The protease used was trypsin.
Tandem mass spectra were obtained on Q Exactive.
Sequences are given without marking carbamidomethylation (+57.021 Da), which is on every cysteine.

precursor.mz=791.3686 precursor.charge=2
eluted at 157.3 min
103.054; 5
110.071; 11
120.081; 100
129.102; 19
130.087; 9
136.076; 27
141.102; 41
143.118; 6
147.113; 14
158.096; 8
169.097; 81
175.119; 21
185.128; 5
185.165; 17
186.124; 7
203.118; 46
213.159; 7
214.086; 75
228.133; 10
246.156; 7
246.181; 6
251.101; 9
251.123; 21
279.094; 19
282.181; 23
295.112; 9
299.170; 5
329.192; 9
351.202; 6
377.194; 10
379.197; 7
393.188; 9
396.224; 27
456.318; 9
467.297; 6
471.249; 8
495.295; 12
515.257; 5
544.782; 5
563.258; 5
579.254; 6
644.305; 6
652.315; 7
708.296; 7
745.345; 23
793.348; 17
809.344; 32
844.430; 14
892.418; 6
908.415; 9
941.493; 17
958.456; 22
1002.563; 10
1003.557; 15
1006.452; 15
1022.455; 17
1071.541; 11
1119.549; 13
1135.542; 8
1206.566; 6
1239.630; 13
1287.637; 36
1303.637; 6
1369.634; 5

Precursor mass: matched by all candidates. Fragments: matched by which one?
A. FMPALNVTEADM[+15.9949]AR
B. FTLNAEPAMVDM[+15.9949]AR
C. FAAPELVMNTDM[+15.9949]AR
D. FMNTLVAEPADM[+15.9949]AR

A. Matched fragment ions of the b and y series: 12 for A, 4 for B, 3 for C and 7 for D.

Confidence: 85%
Fragment matches:
120.08: F immonium
809.34: y_7
396.22: int PALN
282.18: int PAL
745.35: y_7-CH4SO
958.46: y_9-CH4SO
251.12: a_2
175.12: y_1
1022.46: y_9
1239.63: y_12-CH4SO
495.30: int PALNV
1071.54: y_10-CH4SO
908.42: y_8
329.19: y_3-CH4SO
393.19: y_3
1135.54: y_10
246.16: y_2
652.32: y_12 2+
708.30: y_6
1206.57: y_11
579.25: y_5
1303.64: y_12
299.17: int ALN
515.26: y_5-CH4SO